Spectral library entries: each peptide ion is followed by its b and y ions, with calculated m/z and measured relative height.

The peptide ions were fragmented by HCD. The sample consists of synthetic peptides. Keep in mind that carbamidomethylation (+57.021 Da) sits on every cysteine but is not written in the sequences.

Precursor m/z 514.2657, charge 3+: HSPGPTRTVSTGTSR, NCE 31
658.849(100%) y13++
225.098(29%) b2
702.365(27%) y14++
707.368(10%) y7
610.323(3%) y12++
608.300(1%) y6
581.812(1%) y11++
808.416(1%) y8
175.119(1%) y1
420.220(1%) y4
521.268(1%) y5
683.839(1%) b14++
589.799(1%) b12++

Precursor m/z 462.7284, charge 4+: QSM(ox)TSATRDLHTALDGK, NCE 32
204.134(100%) y2
462.244(84%) y13+++
604.330(34%) y6
147.113(33%) y1
503.282(22%) y5
432.245(19%) y4
319.161(17%) y3
692.863(16%) y13++
427.740(15%) y8++
371.198(11%) y7++
649.347(10%) y12++
433.233(9%) y12+++
495.927(8%) y14+++
743.386(7%) y14++
449.210(3%) b12+++
622.250(3%) b6
216.098(3%) b2
563.304(2%) y10++

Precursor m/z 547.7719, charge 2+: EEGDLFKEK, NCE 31
836.451(100%) y7
147.113(95%) y1
551.319(67%) y4
664.403(44%) y5
418.729(43%) y7++
404.250(41%) y3
259.092(23%) b2
276.155(20%) y2
483.251(18%) y8++
965.494(12%) y8
390.219(10%) y6++

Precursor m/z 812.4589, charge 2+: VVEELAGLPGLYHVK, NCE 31
813.462(100%) y7
1054.604(50%) y10
983.567(48%) y9
199.144(23%) b2
457.229(19%) b4
383.240(18%) y3
1167.688(17%) y11
328.187(13%) b3
546.303(11%) y4
1425.774(11%) y13
698.372(9%) b7
926.546(9%) y8
570.313(8%) b5
1296.731(7%) y12
908.509(6%) b9
716.409(4%) y6
246.181(3%) y2
641.350(3%) b6
811.456(2%) b8
147.113(2%) y1
407.235(2%) y7++
659.388(1%) y5
713.390(1%) y13++
1378.737(1%) b13

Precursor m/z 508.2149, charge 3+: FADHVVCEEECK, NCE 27
688.284(100%) y11++
854.302(61%) y6
652.766(50%) y10++
694.271(49%) y5
570.267(48%) b5
669.336(47%) b6
565.229(40%) y4
307.143(33%) y2
953.370(27%) y7
471.199(26%) b4
427.655(23%) y6++
436.186(19%) y3
595.252(19%) y9++
285.637(13%) b5++
219.113(12%) b2
829.366(12%) b7
1052.439(11%) y8
147.113(9%) y1
415.187(9%) b7++
335.171(9%) b6++
958.409(7%) b8
477.189(5%) y7++
479.708(5%) b8++
236.103(3%) b4++
544.229(2%) b9++
1087.451(2%) b9
526.723(1%) y8++
1216.494(1%) b10
608.751(1%) b10++

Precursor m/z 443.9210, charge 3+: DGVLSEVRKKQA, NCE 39
473.277(100%) y8++
529.819(80%) y9++
945.548(68%) y8
729.473(38%) y6
173.056(31%) b2
858.516(31%) y7
365.240(24%) y6++
218.114(20%) y2
272.124(19%) b3
429.761(15%) y7++
630.405(13%) y5
474.303(9%) y4
346.208(9%) y3
472.240(8%) b5
579.354(6%) y10++
1058.632(4%) y9
607.864(2%) y11++

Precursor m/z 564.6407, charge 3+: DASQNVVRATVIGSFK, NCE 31
753.425(100%) y14++
645.880(54%) y12++
709.909(24%) y13++
187.071(21%) b2
539.324(17%) y10++
588.859(16%) y11++
551.319(12%) y5
438.235(10%) y4
294.181(9%) y2
147.113(8%) y1
489.790(8%) y9++
650.387(7%) y6
751.435(4%) y7
381.213(3%) y3
274.103(3%) b3
822.472(1%) y8
615.273(1%) b6
516.205(1%) b5
276.163(1%) y5++

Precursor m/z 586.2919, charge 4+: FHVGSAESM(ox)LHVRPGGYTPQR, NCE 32
285.135(100%) b2
634.336(47%) y11++
653.655(46%) y18+++
690.878(32%) y12++
686.678(31%) y19+++
807.912(31%) y14++
565.807(30%) y10++
384.203(29%) b3
872.433(22%) y15++
979.979(17%) y18++
634.648(14%) y17+++
516.273(12%) y9++
538.944(10%) y14+++
605.637(10%) y16+++
907.952(10%) y16++
423.227(10%) y11+++
875.437(9%) y8
951.468(8%) y17++
648.312(7%) b18+++
175.119(7%) y1
764.396(7%) y13++
680.663(6%) b19+++
581.958(5%) y15+++
400.230(5%) y3
728.336(5%) b7
599.294(2%) b6
815.368(2%) b8
460.921(2%) y12+++
501.278(1%) y4
438.222(1%) y8++
441.224(1%) b4

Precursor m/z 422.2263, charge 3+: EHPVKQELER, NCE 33
267.109(100%) b2
175.119(93%) y1
802.442(69%) y6
499.785(59%) y8++
546.288(48%) y4
674.347(46%) y5
401.725(33%) y6++
451.259(25%) y7++
901.510(24%) y7
417.246(21%) y3

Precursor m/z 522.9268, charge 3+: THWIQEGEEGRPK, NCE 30
239.114(100%) b2
664.833(81%) y11++
586.331(74%) y5
425.193(59%) b3
772.395(58%) y7
538.277(52%) b4
457.288(51%) y4
666.336(36%) b5
901.437(36%) y8
715.373(31%) y6
386.701(29%) y7++
333.672(19%) b5++
244.166(17%) y2
852.400(17%) b7
515.252(17%) y9++
571.794(16%) y10++
1029.496(12%) y9
147.113(11%) y1
795.378(11%) b6
451.222(9%) y8++
426.704(9%) b7++
293.669(9%) y5++
981.442(8%) b8
398.193(7%) b6++
662.307(7%) b11++
491.225(7%) b8++
358.190(6%) y6++
229.148(5%) y4++
733.363(5%) y12++

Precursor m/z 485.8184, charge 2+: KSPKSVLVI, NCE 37
740.466(100%) b7
132.102(84%) y1
231.170(63%) y2
627.382(38%) b6
839.535(33%) b8
216.134(32%) b2
313.187(29%) b3
441.282(15%) b4
755.503(13%) y7
370.737(11%) b7++
314.195(8%) b6++
528.314(6%) b5
842.535(6%) y8
658.450(4%) y6
420.271(3%) b8++

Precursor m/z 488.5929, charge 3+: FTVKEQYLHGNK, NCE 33
147.113(100%) y1
558.793(83%) y9++
455.236(58%) y4
608.328(48%) y10++
658.852(45%) y11++
988.485(38%) y8
249.123(34%) b2
318.177(33%) y3
568.320(29%) y5
731.383(23%) y6
859.442(15%) y7
131.081(15%) y2++
896.451(14%) b7
261.156(13%) y2
228.122(11%) y4++
494.746(10%) y8++

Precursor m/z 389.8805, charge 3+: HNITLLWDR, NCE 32
476.225(100%) y3
365.193(82%) b3
175.119(82%) y1
252.109(42%) b2
589.309(42%) y4
466.241(25%) b4
290.146(20%) y2
579.325(15%) b5
702.393(9%) y5
233.624(3%) b4++